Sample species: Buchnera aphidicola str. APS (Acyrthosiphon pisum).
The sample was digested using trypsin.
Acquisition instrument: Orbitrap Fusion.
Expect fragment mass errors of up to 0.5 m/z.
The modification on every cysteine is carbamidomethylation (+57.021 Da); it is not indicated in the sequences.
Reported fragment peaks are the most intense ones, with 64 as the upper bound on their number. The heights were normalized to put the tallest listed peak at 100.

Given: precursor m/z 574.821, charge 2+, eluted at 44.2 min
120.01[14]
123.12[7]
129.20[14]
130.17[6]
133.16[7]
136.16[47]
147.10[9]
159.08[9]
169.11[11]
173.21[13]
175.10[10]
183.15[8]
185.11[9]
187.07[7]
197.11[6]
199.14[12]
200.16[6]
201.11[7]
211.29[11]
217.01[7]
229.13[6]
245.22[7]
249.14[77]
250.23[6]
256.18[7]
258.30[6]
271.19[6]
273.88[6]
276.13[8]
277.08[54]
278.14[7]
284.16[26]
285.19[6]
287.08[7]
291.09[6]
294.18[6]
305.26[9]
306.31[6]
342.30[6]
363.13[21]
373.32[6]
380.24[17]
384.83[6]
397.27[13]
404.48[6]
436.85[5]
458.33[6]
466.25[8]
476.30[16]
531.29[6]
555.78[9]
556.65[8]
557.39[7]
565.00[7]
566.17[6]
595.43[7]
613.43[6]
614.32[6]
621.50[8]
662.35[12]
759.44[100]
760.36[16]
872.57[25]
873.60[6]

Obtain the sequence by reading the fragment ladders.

With m/z 574.821 and charge 2+, the precursor has a neutral mass of 1147.627 Da.

We read the y series from the C-terminus, starting from water plus a proton (19.018):
y1 147.10: +128.08 = K/Q
y2 276.13: +129.03 = E
y3 363.13: +87.00 = S
y4 476.30: +113.17 = L/I
y5 662.35: +186.05 = W
y6 759.44: +97.09 = P
y7 872.57: +113.13 = L/I
Subtracting the last y ion from MH+: 276.06 = maybe E + F, or E + M(+15.99), or L/I + Y; order not shown

So far the sequence reads <gap 276.06>LPWLSE(K/Q), with masses in place of the unread parts. Each L may be isoleucine.

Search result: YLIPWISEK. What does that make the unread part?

YL accounts for the 276.06 gap (calc. 276.147).
Peptide mass: 1147.628 Da (calculated).

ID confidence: 99%
Assignments: y1 (147.10); y2 (276.13); y3 (363.13); y4 (476.30); y5 (662.35); y6 (759.44); y6^2 (380.24); y7 (872.57); y7^2 (436.85); b2 (277.08); y1-H2O (129.20); y4-H2O (458.33); a2 (249.14); imm(W) (159.08); y6+i (760.36)